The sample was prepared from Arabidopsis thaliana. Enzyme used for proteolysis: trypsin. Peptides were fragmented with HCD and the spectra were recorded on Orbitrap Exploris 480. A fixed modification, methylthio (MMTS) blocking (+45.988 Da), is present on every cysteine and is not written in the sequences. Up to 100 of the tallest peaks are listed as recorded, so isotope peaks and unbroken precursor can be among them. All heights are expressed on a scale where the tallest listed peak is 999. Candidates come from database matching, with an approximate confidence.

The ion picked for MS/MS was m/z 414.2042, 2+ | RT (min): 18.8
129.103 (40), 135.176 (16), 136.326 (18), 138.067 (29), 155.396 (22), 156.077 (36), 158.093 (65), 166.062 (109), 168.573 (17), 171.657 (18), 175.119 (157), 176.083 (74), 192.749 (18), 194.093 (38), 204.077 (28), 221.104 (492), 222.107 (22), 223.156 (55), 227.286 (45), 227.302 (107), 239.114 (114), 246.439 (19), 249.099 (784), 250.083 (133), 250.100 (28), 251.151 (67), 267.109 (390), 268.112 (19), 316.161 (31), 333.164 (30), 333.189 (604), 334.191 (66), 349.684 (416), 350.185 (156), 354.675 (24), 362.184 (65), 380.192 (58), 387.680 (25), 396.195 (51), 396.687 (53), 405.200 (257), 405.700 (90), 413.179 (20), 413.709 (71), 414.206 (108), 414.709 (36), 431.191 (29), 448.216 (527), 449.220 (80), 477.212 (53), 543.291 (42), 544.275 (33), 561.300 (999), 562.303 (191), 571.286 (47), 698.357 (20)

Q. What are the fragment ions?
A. 175.12 = y1 +R | 333.19 = y3 +GT | 448.22 = y4 +D | 561.30 = y5 +L | 698.36 = y6 +H | 349.68 = y6^2 | 267.11 = b2 +EH | 380.19 = b3 +L | 158.09 = y1-17 | 316.16 = y3-17 | 431.19 = y4-17 | 543.29 = y5-18 | 544.28 = y5-17 | 249.10 = b2-18 | 362.18 = b3-18 | 477.21 = b4-18 | 239.11 = a2 | 405.20 = precursor-18^2 | 414.21 = precursor^2 | 223.16 = int HL-28 | 251.15 = int HL | 250.10 = b2-18 isotope | 268.11 = b2 isotope | 334.19 = y3 isotope | 350.19 = y6^2 isotope | 405.70 = precursor-18^2 isotope | 414.71 = precursor^2 isotope | 449.22 = y4 isotope | 562.30 = y5 isotope

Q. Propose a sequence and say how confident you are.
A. EHLDGTR
How sure: very high
Not ruled out: n/a

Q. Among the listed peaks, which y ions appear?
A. y1, y3, y4, y5 and y6.